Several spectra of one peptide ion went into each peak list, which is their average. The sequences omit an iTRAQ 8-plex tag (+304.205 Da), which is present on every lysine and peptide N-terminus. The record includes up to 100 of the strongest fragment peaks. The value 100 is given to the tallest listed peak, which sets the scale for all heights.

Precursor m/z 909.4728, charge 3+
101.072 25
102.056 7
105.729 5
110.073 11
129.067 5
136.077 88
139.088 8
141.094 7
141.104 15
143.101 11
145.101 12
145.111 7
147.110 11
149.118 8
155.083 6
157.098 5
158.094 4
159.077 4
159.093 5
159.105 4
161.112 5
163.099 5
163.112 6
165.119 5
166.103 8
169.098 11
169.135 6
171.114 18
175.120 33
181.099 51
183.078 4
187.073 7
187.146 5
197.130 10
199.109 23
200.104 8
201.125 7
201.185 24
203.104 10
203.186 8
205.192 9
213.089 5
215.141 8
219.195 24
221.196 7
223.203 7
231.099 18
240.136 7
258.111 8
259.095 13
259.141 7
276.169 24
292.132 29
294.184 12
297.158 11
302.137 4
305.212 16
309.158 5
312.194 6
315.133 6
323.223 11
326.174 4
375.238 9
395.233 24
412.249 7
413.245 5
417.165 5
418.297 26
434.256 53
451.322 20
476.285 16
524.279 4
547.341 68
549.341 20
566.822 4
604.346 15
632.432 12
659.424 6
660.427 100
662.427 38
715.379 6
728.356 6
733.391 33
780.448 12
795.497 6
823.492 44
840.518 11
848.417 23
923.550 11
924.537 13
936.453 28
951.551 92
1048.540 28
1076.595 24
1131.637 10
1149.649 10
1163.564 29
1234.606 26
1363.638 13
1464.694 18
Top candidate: ELIYQPTLTEADLSDEQTVTR (confidence 0.99)
Modified residues: only the fixed ones | Elemental formula: C111[13C]7H192N29[15N]O43 | Calculated monoisotopic mass: 2725.3965 Da | Backbone bonds with an ion: 18 of 20 | Protein match: DNA gyrase subunit B (gyrB, P0AES6) | Residues: 608-628 | Order not fixed by the main ion series: P6-T7, L13-S14
Explained peaks:
imm Q 101.072
imm E 102.056
imm Y 136.077
y1-NH3 158.094
int AD-CO 159.077
int PT-CO 171.114
y1 175.120
int PT-H2O 181.099
int AD 187.073
int TL-CO 187.146
int TL-H2O 197.130
int PT 199.109
int LS 201.125
int TE-CO 203.104
int TE-H2O 213.089
int TL 215.141
int TE 231.099
int EQ 258.111
y2-NH3 259.141
y2 276.169
int YQ 292.132
int PTL-H2O 294.184
int TEA 302.137
intact tag 305.212
int PTL 312.194
y3 375.238
int PTLT 413.245
int TEAD 417.165
b1 434.256
y4 476.285
b2 547.341
y5 604.346
a3 632.432
b3 660.427
y6-H2O 715.379
y6 733.391
a4 795.497
b4 823.492
y7 848.417
a5 923.550
b5 951.551
y9 1048.540
b7-H2O 1131.637
b7 1149.649
y10 1163.564
y11 1234.606
y12 1363.638
y13 1464.694

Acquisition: In terms of species, the sample is from Escherichia coli. Peptide fragmentation: HCD.